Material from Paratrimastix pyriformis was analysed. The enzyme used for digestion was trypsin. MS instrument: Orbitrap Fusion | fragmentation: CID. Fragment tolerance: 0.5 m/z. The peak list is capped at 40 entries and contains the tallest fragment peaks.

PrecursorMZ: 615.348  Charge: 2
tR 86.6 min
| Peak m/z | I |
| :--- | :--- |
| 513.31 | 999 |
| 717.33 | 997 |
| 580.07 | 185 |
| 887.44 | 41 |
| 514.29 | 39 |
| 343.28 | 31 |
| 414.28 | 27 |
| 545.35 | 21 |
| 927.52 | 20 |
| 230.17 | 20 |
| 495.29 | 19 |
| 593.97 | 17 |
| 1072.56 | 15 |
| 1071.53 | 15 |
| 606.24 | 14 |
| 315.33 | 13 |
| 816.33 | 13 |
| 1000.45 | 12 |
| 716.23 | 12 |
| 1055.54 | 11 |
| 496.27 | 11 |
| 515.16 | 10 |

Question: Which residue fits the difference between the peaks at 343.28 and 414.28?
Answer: The residue mass of alanine (A) is 71.04, which matches the gap of 71.00.

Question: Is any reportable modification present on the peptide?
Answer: Yes, the peptide is modified: a TMT 6/10/11-plex tag on the N-terminus.

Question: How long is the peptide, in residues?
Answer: Length: 10 residues.

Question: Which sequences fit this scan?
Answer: [TMT6plex]-LAMGDPIGAR (confidence 0.99)

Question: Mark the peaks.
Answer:
  513.31 y5
  887.44 y9
  343.28 b1 +[TMT6plex]-L
  414.28 b2 +A
  545.35 b3 +M
  717.33 b5 +GD
  927.52 b7 +PI
  1055.54 b9 +GA
  514.29 y5 M+1

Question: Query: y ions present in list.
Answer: y5 and y9.